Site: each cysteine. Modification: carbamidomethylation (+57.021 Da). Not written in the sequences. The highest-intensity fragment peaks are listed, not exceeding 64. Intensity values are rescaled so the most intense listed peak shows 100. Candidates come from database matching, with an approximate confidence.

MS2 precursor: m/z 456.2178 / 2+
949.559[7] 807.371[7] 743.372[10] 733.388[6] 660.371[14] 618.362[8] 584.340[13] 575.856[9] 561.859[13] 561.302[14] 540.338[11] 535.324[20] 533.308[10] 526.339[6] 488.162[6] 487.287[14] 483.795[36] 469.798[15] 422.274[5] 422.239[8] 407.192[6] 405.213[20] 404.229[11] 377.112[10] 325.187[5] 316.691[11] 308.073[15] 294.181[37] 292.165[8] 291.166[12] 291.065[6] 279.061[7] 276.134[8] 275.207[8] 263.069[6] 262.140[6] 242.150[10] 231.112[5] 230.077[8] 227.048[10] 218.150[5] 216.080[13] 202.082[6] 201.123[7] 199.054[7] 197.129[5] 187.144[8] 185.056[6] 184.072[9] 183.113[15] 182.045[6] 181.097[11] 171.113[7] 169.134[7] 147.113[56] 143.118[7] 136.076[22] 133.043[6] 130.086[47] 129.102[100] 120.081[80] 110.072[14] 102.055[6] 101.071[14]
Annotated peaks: 147.113 (y1) | 294.181 (y2) | 422.239 (y3) | 535.324 (y4) | 230.077 (b2) | 377.112 (b3) | 129.102 (y1-18) | 130.086 (y1-17) | 404.229 (y3-18) | 405.213 (y3-17) | 618.362 (y5-64) | 733.388 (y6-64) | 202.082 (a2) | 101.071 (imm Q) | 120.081 (imm F)
Peptide call: NDM(ox)LQFK
Confidence in the match: very strong
PTMs: oxidation on M3 | Calculated mass: 910.4219 Da | Intensity explained: 47% | Bonds covered: 5 of 6 | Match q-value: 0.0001 | Protein: Sucrase-isomaltase, intestinal (Sis, F8VQM5)

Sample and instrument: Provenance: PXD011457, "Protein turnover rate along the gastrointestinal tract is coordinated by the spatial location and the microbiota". The material is from Mus musculus. Conditions of this sample: fraction: SAX fraction pH 11. Cleavage enzyme: trypsin. How were the ions fragmented? By HCD.